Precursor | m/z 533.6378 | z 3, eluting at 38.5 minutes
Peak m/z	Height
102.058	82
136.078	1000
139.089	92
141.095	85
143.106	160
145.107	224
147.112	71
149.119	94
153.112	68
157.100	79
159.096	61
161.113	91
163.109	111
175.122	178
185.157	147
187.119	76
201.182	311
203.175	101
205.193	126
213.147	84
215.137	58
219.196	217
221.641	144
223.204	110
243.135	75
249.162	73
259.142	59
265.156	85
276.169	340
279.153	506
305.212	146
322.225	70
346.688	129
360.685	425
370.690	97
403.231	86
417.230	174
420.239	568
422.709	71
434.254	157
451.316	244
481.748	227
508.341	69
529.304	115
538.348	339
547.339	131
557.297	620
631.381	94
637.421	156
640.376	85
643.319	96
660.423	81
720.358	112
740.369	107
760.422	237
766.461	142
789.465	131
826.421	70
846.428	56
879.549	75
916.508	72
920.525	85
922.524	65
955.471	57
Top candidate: [+304.2054]-DHYLEVSK[+304.2054] - confident
Molecular formula: C58[13C]14H115N17[15N]2O21
Calculated monoisotopic mass: 1597.8925 Da
Precursor error: -0.6 ppm
Cleavages seen: 7 of 7
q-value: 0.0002
Measured neutral mass: 1597.892 Da
Assignments:
136.078 imm Y
557.297 b2
420.239 b1
279.153 b2 2+
360.685 b3 2+
538.348 y2
451.316 y1
481.748 b5 2+
417.230 b4 2+
637.421 y3
305.212 cleaved tag
766.461 y4
529.304 a2
720.358 b3
243.135 internal LE
879.549 y5
215.137 internal LE-CO

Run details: Species in the dataset: Lupinus albus and Lupinus mutabilis. Protease for the digest: trypsin. The measurements were made on Q Exactive.